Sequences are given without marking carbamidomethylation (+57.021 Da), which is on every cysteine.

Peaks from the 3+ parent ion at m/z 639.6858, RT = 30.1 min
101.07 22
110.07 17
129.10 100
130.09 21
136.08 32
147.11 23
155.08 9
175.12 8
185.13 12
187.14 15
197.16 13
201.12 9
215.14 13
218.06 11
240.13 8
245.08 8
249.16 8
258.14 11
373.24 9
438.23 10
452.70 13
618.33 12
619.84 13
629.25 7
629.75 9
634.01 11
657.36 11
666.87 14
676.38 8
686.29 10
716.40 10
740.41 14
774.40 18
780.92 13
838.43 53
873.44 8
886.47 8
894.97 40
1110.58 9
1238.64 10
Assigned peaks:
y1	147.11
y3	438.23
y11++	666.87
y12++	716.40
y13++	780.92
y14++	838.43
y15++	894.97
b11++	619.84
b12++	676.38
b13++	740.41
y1-H2O	129.10
y1-NH3	130.09
y2-NH3	258.14
y15-NH3++	886.47
precursor-NH3+++	634.01
int(DE)	245.08
imm. Q	101.07
imm. Y	136.08
Call: KIDEVPSRAELIQYQK, 99%
Chemical formula: C85H141N23O27
Mass error: -0.6 ppm
Bond coverage: 9 of 15
Protein: Coiled-coil domain-containing protein 93 (CCDC93, Q567U6)
Species: Homo sapiens
Neutral mass: 1916.036 Da

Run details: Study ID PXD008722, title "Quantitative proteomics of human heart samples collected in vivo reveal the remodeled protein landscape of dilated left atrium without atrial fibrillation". Organism: Homo sapiens. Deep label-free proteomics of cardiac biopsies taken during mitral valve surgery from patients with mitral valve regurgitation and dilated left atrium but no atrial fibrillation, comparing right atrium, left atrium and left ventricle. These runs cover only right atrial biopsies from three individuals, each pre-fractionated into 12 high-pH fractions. Experimental condition: material: right atrium biopsy; clinical group: mitral valve regurgitation; fraction: 11. The digest was prepared with trypsin. Spectra were acquired by HCD fragmentation; the instrument was Q Exactive.